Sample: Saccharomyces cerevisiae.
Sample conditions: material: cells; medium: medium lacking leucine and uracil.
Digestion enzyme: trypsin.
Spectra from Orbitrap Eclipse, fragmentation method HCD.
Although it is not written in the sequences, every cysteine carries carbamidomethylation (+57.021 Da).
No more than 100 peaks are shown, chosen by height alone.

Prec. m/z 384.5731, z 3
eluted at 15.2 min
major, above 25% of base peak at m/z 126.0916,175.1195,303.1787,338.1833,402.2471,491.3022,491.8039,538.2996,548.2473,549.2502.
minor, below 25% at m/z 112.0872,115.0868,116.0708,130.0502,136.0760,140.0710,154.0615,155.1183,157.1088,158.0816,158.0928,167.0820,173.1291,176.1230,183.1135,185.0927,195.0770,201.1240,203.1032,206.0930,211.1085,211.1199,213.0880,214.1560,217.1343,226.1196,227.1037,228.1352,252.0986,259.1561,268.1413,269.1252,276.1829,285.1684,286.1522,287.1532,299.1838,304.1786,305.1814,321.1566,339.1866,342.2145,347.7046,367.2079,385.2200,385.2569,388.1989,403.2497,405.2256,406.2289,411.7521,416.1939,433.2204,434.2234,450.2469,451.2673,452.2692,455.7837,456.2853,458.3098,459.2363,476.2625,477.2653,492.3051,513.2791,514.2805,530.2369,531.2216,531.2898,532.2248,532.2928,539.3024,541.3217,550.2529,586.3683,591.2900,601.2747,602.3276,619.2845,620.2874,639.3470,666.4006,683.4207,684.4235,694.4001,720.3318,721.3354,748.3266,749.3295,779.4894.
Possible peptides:
* K(ac)AARPQK(ac)LR - 0.90
PTMs: acetylation on K1 and acetylation on K7 | Calculated mass: 1150.6935 Da | Mass error: +3.5 ppm | Matched intensity: 26% | Precursor neutral mass: 1150.697 Da | Residues whose order the peaks leave open: A3-R4, K7-L8
Assignments:
immonium R-17	112.0872
immonium K(ac)-17	126.0916
y1-18	157.1088
y1-17	158.0928
y1	175.1195
y1 isotope	176.1230
a2	214.1560
internal-AAR	299.1838
y5^2+	342.2145
b6^2+	347.7046
y6-17^2+	411.7521
y7^2+	455.7837
y7^2+ isotope	456.2853
y3	458.3098
y8^2+	491.3022
y8^2+ isotope	491.8039
y8^2+ 2nd isotope	492.3051
y4	586.3683
y5-17	666.4006
y5	683.4207
y5 isotope	684.4235
b6	694.4001